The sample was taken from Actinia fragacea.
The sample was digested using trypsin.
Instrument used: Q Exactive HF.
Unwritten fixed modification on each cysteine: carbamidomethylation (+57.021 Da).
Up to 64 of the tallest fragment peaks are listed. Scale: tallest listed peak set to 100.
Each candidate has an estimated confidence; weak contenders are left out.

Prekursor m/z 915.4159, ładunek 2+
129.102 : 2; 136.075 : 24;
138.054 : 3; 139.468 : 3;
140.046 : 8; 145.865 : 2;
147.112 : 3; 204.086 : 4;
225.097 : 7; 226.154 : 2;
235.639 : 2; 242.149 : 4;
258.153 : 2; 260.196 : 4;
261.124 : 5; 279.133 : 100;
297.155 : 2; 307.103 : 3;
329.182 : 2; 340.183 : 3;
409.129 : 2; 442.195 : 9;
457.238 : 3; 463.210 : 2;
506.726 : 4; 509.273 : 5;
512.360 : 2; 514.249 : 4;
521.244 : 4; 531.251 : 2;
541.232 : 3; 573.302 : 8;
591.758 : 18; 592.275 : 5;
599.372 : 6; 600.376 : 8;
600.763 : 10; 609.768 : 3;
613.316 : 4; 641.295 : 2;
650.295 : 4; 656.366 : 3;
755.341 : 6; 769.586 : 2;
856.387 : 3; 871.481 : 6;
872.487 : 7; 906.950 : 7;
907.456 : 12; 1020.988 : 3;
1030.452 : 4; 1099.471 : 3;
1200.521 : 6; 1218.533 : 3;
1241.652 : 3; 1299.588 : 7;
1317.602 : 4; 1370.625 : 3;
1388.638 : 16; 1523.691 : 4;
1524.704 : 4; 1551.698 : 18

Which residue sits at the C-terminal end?
Tyrosine (Y).

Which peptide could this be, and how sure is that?
  SHPAQAYTSSSTVAYPY - confident

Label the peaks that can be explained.
279.133 y2, 136.075 imm(Y), 1551.698 b15, 1388.638 b14, 600.763 b12-18(2+), 442.195 y3, 1299.588 b13-18, 225.097 b2, 755.341 b7, 1200.521 b12-18, 592.275 b6, 261.124 y2-18, 1317.602 b13, 1030.452 b10, 650.295 b13-18(2+), 521.244 b5, 506.726 b10-18(2+), 1099.471 b11-18, 1370.625 b14-18, 609.768 b12(2+), 1218.533 b12, 856.387 b8, 297.155 internal PAQ, 463.210 b9-18(2+), 531.251 internal PAQAY

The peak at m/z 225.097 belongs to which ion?
The peak at m/z 225.097 is b2: the first 2 residues (SH), charge 1+.

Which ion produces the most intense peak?
The ion at m/z 279.133 is y2, corresponding to the last 2 residues (PY), charge 1+.

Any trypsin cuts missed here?
No, none.